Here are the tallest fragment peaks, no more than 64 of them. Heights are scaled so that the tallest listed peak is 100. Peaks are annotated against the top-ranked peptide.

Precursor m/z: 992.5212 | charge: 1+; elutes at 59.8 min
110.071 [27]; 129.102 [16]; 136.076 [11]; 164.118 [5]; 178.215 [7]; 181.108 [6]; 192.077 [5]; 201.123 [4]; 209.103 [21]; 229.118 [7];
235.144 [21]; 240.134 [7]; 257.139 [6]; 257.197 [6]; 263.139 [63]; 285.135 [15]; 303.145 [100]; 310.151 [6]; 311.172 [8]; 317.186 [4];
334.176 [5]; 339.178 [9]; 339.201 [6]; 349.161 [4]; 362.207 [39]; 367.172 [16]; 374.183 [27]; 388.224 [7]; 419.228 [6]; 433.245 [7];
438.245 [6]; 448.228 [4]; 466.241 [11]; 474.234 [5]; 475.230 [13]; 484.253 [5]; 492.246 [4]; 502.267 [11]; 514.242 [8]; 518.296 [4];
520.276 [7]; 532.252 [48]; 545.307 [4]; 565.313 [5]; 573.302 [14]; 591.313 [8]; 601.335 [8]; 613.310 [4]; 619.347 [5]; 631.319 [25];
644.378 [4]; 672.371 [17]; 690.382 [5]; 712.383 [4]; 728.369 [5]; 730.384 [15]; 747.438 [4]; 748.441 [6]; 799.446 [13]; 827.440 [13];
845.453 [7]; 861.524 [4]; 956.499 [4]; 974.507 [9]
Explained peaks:
| m/z | ion |
|---|---|
| 303.145 | y2 +HF |
| 374.183 | y3 +A |
| 475.230 | y4 +T |
| 532.252 | y5 +G |
| 631.319 | y6 +V |
| 730.384 | y7 +V |
| 263.139 | b2 +VY |
| 362.207 | b3 +V |
| 518.296 | b5 +VG |
| 619.347 | b6 +T |
| 690.382 | b7 +A |
| 827.440 | b8 +H |
| 285.135 | y2-H2O |
| 514.242 | y5-H2O |
| 613.310 | y6-H2O |
| 712.383 | y7-H2O |
| 601.335 | b6-H2O |
| 672.371 | b7-H2O |
| 235.144 | a2 |
| 799.446 | a8 |
| 974.507 | prec-H2O |
| 181.108 | AH-CO internal |
| 209.103 | AH internal |
| 310.151 | TAH internal |
| 367.172 | GTAH internal |
| 419.228 | YVVG internal |
| 110.071 | Imm-H |
| 136.076 | Imm-Y |
Call: VYVVGTAHF (confidence 99%)
PTMs: none; Monoisotopic mass: 991.5127 Da; Error: +1.2 ppm; Intensity explained: 70%; Bond coverage: 7 of 8; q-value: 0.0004; Order taken from the database: V1-Y2

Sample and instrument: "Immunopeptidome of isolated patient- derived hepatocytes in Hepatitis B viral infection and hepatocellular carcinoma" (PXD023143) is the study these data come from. The sample was taken from Homo sapiens. Conditions of this sample: extract: HLA-I bound peptides (immunoprecipitation). Protease treatment was omitted before the peptides were measured. Fragment spectra were generated by HCD and measured on Orbitrap Fusion Lumos.